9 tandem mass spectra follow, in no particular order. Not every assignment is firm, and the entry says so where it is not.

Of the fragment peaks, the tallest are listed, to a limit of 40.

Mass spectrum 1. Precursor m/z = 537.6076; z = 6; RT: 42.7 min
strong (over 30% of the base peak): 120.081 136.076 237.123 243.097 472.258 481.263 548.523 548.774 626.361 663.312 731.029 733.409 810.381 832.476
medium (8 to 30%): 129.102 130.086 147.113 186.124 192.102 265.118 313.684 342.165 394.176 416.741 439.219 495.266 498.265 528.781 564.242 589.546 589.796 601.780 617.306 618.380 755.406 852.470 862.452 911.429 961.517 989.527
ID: HVSRTTAVHHEDHLRLEGDFQEPERPK - possible, 60%
Ions assigned: 147.113 = y1, 626.361 = y5, 313.684 = y5++, 755.406 = y6, 852.470 = b8, 989.527 = b9, 495.266 = b9++, 731.029 = b19+++, 129.102 = y1-H2O, 130.086 = y1-NH3, 120.081 = Imm-F

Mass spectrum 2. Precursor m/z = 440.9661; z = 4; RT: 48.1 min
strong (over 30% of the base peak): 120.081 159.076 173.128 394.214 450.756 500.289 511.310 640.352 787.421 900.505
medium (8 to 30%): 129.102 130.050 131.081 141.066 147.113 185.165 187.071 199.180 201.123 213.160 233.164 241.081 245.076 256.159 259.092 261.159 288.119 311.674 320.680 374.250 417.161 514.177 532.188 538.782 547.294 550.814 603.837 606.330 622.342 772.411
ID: TGEEDETVLFEHRAK - confident, 99%
Mass error: -1.4 ppm; Backbone bonds with an ion: 12 of 14; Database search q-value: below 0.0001; Species: Trichoplusia ni; Order taken from the database: T1-G2, R13-A14
Ions assigned: 147.113 = y1, 374.250 = y3, 511.310 = y4, 256.159 = y4++, 640.352 = y5, 320.680 = y5++, 787.421 = y6, 394.214 = y6++, 900.505 = y7, 450.756 = y7++, 500.289 = y8++, 550.814 = y9++, 159.076 = b2, 288.119 = b3, 417.161 = b4, 532.188 = b5, 129.102 = y1-H2O, 201.123 = y2-NH3, 622.342 = y5-H2O, 311.674 = y5-H2O++, 606.330 = y10-H2O++, 141.066 = b2-H2O, 514.177 = b5-H2O, 131.081 = a2, 185.165 = internal VL-CO, 187.071 = internal GE, 213.160 = internal VL, 233.164 = internal LF-CO, 241.081 = internal EE-H2O, 245.076 = internal ED, 259.092 = internal EE, 261.159 = internal LF, 120.081 = Imm-F

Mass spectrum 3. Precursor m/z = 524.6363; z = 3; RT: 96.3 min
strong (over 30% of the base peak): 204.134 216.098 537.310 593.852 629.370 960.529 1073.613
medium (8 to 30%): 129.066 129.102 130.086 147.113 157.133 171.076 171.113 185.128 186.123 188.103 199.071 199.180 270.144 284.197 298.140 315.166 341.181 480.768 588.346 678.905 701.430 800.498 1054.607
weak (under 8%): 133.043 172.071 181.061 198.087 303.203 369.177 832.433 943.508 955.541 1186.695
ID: TNVALLC(cam)VLREVGK - confident, 99%
Mass error: +0.4 ppm; Backbone bonds with an ion: 11 of 13; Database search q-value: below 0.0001; Species: Trichoplusia ni; Order taken from the database: T1-N2, R10-E11
Ions assigned: 147.113 = y1, 204.134 = y2, 303.203 = y3, 588.346 = y5, 701.430 = y6, 800.498 = y7, 960.529 = y8, 480.768 = y8++, 1073.613 = y9, 537.310 = y9++, 1186.695 = y10, 593.852 = y10++, 629.370 = y11++, 678.905 = y12++, 216.098 = b2, 315.166 = b3, 129.102 = y1-H2O, 130.086 = y1-NH3, 186.123 = y2-H2O, 943.508 = y8-NH3, 198.087 = b2-H2O, 199.071 = b2-NH3, 298.140 = b3-NH3, 369.177 = b4-NH3, 188.103 = a2, 157.133 = internal AL-CO, 171.113 = internal VA, 185.128 = internal AL, 284.197 = internal VAL, 133.043 = Imm-C(cam)

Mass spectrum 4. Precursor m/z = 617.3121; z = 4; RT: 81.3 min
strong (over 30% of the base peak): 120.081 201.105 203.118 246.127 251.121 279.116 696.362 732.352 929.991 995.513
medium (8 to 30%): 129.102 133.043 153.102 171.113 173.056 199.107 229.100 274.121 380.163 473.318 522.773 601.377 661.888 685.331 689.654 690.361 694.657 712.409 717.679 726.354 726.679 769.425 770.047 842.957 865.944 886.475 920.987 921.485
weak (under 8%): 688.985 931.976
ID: FMTPMSSFNTPRPEELQGRLK - confident, 99%
Mass error: -0.1 ppm; Backbone bonds with an ion: 10 of 20; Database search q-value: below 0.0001; Species: Trichoplusia ni; Order taken from the database: F1-M2, T10-L16, G18-K21
Ions assigned: 473.318 = y4, 601.377 = y5, 712.409 = y12++, 769.425 = y13++, 842.957 = y14++, 886.475 = y15++, 929.991 = y16++, 995.513 = y17++, 696.362 = y18+++, 279.116 = b2, 380.163 = b3, 129.102 = y1-H2O, 920.987 = y16-H2O++, 921.485 = y16-NH3++, 251.121 = a2, 171.113 = internal TP-CO, 199.107 = internal TP, 201.105 = internal PM-CO, 229.100 = internal PM, 120.081 = Imm-F

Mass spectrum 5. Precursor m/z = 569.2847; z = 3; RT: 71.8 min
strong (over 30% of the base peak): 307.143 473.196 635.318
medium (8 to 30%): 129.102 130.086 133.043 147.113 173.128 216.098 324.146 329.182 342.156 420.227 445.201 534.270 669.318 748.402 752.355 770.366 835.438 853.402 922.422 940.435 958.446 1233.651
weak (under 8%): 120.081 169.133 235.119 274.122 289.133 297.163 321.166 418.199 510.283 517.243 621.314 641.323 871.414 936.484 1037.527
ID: MGFHPVTTSITNLC(cam)K - confident, 99%
Mass error: -0.3 ppm; Backbone bonds with an ion: 10 of 14; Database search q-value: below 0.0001; Species: Trichoplusia ni; Order taken from the database: M1-H4, P5-V6
Ions assigned: 147.113 = y1, 307.143 = y2, 420.227 = y3, 534.270 = y4, 635.318 = y5, 748.402 = y6, 835.438 = y7, 936.484 = y8, 1037.527 = y9, 1233.651 = y11, 473.196 = b4, 669.318 = b6, 770.366 = b7, 871.414 = b8, 958.446 = b9, 129.102 = y1-H2O, 130.086 = y1-NH3, 289.133 = y2-H2O, 517.243 = y4-NH3, 752.355 = b7-H2O, 853.402 = b8-H2O, 940.435 = b9-H2O, 445.201 = a4, 641.323 = a6, 216.098 = internal TN, 235.119 = internal HP, 274.122 = internal LC(cam), 329.182 = internal ITN, 342.156 = internal GFH, 120.081 = Imm-F, 133.043 = Imm-C(cam)

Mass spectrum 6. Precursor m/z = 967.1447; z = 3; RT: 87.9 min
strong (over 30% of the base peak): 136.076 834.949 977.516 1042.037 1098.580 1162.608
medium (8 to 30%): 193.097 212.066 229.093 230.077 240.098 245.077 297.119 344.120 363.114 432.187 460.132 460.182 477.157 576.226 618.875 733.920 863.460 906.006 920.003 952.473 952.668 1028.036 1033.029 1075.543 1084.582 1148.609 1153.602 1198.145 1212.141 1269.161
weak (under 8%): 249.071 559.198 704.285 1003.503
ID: EGRVILERALVTESDGIDEIQVNNDD - probable, 90%
Mass error: -2.9 ppm; Backbone bonds with an ion: 12 of 25; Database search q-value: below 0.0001; Species: Trichoplusia ni; Order taken from the database: E1-V11, T12-E13, S14-D15
Ions assigned: 249.071 = y2, 363.114 = y3, 477.157 = y4, 576.226 = y5, 704.285 = y6, 618.875 = b11++, 733.920 = b13++, 834.949 = b15++, 863.460 = b16++, 920.003 = b17++, 977.516 = b18++, 1042.037 = b19++, 1098.580 = b20++, 1162.608 = b21++, 1212.141 = b22++, 1269.161 = b23++, 460.132 = y4-NH3, 559.198 = y5-NH3, 1033.029 = b19-H2O++, 1153.602 = b21-H2O++, 229.093 = internal NN, 230.077 = internal ND, 245.077 = internal DE, 344.120 = internal NND

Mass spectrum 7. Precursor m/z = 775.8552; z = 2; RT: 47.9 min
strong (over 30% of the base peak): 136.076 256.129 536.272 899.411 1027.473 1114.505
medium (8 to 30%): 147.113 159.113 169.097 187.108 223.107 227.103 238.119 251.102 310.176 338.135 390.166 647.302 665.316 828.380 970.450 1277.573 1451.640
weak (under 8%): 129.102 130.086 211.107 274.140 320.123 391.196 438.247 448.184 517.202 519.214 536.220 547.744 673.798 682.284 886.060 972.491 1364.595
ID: VSSYSGAAYEPEYK - confident, 99%
Mass error: +1.4 ppm; Backbone bonds with an ion: 12 of 13; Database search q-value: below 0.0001; Species: Trichoplusia ni; Order taken from the database: P11-E12
Ions assigned: 147.113 = y1, 310.176 = y2, 536.272 = y4, 665.316 = y5, 828.380 = y6, 899.411 = y7, 970.450 = y8, 1027.473 = y9, 1114.505 = y10, 1277.573 = y11, 1364.595 = y12, 1451.640 = y13, 187.108 = b2, 274.140 = b3, 129.102 = y1-H2O, 130.086 = y1-NH3, 647.302 = y5-H2O, 673.798 = y12-H2O++, 169.097 = b2-H2O, 256.129 = b3-H2O, 159.113 = a2, 223.107 = internal SY-CO, 227.103 = internal EP, 251.102 = internal SY, 320.123 = internal SSY-H2O, 338.135 = internal SSY, 390.166 = internal YEP, 136.076 = Imm-Y

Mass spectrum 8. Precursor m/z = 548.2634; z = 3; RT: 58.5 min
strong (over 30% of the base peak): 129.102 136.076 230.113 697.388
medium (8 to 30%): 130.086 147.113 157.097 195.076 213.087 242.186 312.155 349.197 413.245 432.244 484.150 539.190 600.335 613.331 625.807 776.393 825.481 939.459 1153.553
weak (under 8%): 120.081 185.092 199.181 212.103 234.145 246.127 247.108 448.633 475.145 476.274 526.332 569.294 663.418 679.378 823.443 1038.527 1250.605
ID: TQYPDVYYHSLEK - confident, 99%
Mass error: +0.5 ppm; Backbone bonds with an ion: 9 of 12; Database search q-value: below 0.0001; Species: Trichoplusia ni; Order taken from the database: T1-Q2, S10-E12
Ions assigned: 147.113 = y1, 476.274 = y4, 613.331 = y5, 776.393 = y6, 939.459 = y7, 1038.527 = y8, 1153.553 = y9, 1250.605 = y10, 625.807 = y10++, 230.113 = b2, 129.102 = y1-H2O, 130.086 = y1-NH3, 212.103 = b2-H2O, 213.087 = b2-NH3, 312.155 = internal PDV, 136.076 = Imm-Y

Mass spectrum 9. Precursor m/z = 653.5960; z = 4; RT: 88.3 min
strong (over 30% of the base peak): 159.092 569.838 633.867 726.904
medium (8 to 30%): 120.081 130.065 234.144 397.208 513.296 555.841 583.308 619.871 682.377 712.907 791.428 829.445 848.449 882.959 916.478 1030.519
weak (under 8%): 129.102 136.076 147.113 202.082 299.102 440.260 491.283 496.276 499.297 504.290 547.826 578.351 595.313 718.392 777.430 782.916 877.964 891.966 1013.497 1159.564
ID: NRLPRSVTTIQWENSFVSVYSK - confident, 99%
Mass error: -0.2 ppm; Backbone bonds with an ion: 13 of 21; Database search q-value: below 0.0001; Species: Trichoplusia ni; Order taken from the database: N1-T9
Ions assigned: 147.113 = y1, 234.144 = y2, 397.208 = y3, 496.276 = y4, 583.308 = y5, 682.377 = y6, 829.445 = y7, 916.478 = y8, 1030.519 = y9, 1159.564 = y10, 513.296 = b9++, 569.838 = b10++, 633.867 = b11++, 726.904 = b12++, 791.428 = b13++, 848.449 = b14++, 891.966 = b15++, 129.102 = y1-H2O, 1013.497 = y9-NH3, 504.290 = b9-H2O++, 718.392 = b12-NH3++, 782.916 = b13-NH3++, 882.959 = b15-H2O++, 202.082 = internal NS, 440.260 = internal PRSV, 120.081 = Imm-F, 136.076 = Imm-Y, 159.092 = Imm-W

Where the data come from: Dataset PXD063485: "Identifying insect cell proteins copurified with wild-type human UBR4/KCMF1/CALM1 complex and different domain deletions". The sample derives from Trichoplusia ni. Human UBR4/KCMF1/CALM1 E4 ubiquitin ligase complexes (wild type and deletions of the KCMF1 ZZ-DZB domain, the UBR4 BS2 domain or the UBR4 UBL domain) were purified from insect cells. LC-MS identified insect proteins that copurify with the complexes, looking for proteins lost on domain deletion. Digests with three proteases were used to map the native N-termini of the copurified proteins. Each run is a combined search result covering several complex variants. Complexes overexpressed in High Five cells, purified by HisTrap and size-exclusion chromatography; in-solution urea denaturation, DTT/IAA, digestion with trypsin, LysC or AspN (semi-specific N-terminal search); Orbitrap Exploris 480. Conditions of this sample: strain: High Five cells; material: purified recombinant human UBR4/KCMF1/CALM1 complex with copurified insect proteins; extract: HisTrap affinity and size-exclusion purification. The proteins underwent trypsin digestion. Spectra were recorded on Orbitrap Exploris 480 using HCD fragmentation.